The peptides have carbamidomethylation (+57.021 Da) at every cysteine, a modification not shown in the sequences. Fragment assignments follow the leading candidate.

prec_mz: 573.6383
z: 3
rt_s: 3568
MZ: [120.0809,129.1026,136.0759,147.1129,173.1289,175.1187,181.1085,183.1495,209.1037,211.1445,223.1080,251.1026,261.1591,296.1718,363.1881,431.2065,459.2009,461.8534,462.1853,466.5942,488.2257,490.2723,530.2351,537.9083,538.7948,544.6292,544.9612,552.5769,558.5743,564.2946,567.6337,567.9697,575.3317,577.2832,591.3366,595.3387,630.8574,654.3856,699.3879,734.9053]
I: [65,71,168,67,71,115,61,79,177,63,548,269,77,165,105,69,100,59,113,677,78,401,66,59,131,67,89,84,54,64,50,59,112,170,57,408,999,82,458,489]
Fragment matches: y1 (175.12) | y4 (591.34) | y4++ (296.17) | y9++ (538.79) | y10++ (595.34) | y11++ (630.86) | y12++ (699.39) | y12+++ (466.59) | y13++ (734.91) | y13+++ (490.27) | y14+++ (544.63) | b2 (251.10) | b4 (459.20) | b5 (530.24) | a2 (223.11) | a4 (431.21) | prec-H2O+++ (567.63) | internal-AH-CO (181.11) | internal-AH (209.10) | imm Y (136.08) | y14+++ isotope (544.96) | prec-H2O+++ isotope (567.97)
Top hit: SYAHALVTGIDRYPR [very high, 99%]
Formula: C77H119N23O22
Calculated monoisotopic mass: 1717.8900 Da
Precursor error: +1.8 ppm
Backbone bonds with an ion: 8 of 14
Measured neutral mass: 1717.893 Da
Residues whose order the peaks leave open: V7-D11, R12-P14

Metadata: Organisms in this study: Caenorhabditis briggsae and Pristionchus pacificus. Proteins were cut into peptides with trypsin. MS/MS on Q Exactive Plus, fragmentation by HCD.